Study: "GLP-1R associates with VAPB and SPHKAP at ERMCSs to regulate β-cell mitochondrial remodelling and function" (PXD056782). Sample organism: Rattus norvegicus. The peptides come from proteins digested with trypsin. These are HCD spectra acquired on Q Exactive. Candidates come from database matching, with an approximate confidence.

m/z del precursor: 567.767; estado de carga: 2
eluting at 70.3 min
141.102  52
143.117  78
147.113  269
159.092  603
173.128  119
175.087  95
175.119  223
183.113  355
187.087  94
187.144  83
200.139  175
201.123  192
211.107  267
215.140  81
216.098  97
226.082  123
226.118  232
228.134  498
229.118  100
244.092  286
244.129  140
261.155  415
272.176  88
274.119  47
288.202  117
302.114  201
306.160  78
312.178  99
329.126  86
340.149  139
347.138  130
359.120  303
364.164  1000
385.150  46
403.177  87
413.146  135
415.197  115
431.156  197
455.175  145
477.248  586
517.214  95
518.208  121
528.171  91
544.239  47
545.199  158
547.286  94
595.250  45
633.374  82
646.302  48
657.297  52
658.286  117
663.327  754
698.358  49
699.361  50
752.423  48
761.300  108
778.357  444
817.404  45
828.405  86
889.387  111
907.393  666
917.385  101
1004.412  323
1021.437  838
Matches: {"INEDWLCNK": "99%"}
Modifications: none; Calculated monoisotopic mass: 1133.5175 Da; Cleavages seen: 8 of 8; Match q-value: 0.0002; Source protein: RNA-binding protein 10 (Rbm10, P70501); Taxon: Rattus norvegicus; Residues the ladder does not order: none
Assignments:
364.164  y3
1021.437  y8
663.327  y5
907.393  y7
159.092  imm(W)
477.248  y4
228.134  b2
778.357  y6
261.155  y2
1004.412  y8-NH3
359.120  NED internal
244.092  NE internal
147.113  y1
211.107  b2-NH3
302.114  DW internal
431.156  EDW internal
200.139  a2
545.199  NEDW internal
455.175  b4-NH3
244.129  y2-NH3
340.149  b3-NH3
413.146  EDW-H2O internal
347.138  y3-NH3
226.082  NE-H2O internal
518.208  DWLC internal
658.286  b5
415.197  DWL internal
889.387  y7-H2O
216.098  NE-CO internal
403.177  WLC internal
646.302  y5-NH3
274.119  DW-CO internal
544.239  EDWL internal